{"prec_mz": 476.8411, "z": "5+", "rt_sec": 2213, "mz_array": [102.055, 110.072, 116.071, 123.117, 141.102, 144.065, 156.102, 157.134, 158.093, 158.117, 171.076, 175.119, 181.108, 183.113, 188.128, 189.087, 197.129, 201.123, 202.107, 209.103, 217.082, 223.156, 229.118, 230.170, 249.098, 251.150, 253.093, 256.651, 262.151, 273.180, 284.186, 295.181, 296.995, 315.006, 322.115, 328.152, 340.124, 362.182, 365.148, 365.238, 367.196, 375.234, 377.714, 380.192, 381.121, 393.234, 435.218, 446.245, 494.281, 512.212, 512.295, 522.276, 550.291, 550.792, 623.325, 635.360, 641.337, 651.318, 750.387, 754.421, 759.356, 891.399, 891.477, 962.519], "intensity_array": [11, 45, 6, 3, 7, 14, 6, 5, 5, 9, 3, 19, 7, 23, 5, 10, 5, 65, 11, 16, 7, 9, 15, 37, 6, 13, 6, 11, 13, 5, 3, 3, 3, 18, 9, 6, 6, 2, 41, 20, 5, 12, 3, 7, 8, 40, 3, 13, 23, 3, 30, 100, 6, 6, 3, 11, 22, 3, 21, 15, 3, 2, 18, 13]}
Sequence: [TMT6plex]-YEIDLDTSDHAHLEHISR
Confidence: 0.99
Alternatives: none
Intensity explained: 81%; Bonds covered: 15 of 17; Neutral mass: 2379.169 Da; Order not shown by the fragments: D6-T7, S8-D9
Labelled peaks: y1 +R at 175.119 | y2 +S at 262.151 | y3 +I at 375.234 | y4 +H at 512.295 | y4^2+ at 256.651 | y5 +E at 641.337 | y6 +L at 754.421 | y6^2+ at 377.714 | y7 +H at 891.477 | y7^2+ at 446.245 | y8 +A at 962.519 | y9^2+ +H at 550.291 | y9^3+ at 367.196 | y11^2+ +SD at 651.318 | y13^2+ +DT at 759.356 | b1 +[TMT6plex]-Y at 393.234 | b2 +E at 522.276 | b3 +I at 635.360 | b4 +D at 750.387 | y1-NH3 at 158.093 | y5-H2O at 623.325 | a1 at 365.238 | a2 at 494.281 | internal TS-H2O at 171.076 | internal HA-CO at 181.108 | internal IS-H2O at 183.113 | internal TS at 189.087 | internal IS at 201.123 | internal HA at 209.103 | internal DT at 217.082 | internal HL-CO at 223.156 | internal ID at 229.118 | internal HL at 251.150 | internal DH at 253.093 | internal SDH-H2O at 322.115 | internal SDH at 340.124 | internal HLE-H2O at 362.182 | internal HLE at 380.192 | imm E at 102.055 | imm H at 110.072 | cleaved tag at 230.170 | y9^2+ isotope at 550.792

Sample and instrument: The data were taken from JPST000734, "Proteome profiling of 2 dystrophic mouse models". The biological source of the sample is Mus musculus. The sample: strain: C57BL/6 background; material: tibialis anterior muscle; health: mixed: healthy and Duchenne muscular dystrophy models; multiplexed genotypes: wild type, mdx, mdx52 (3 mice each); fraction: IEF fraction 66. Proteolytic enzyme: trypsin. The fragmentation method was HCD, and the measurements were made on Q Exactive.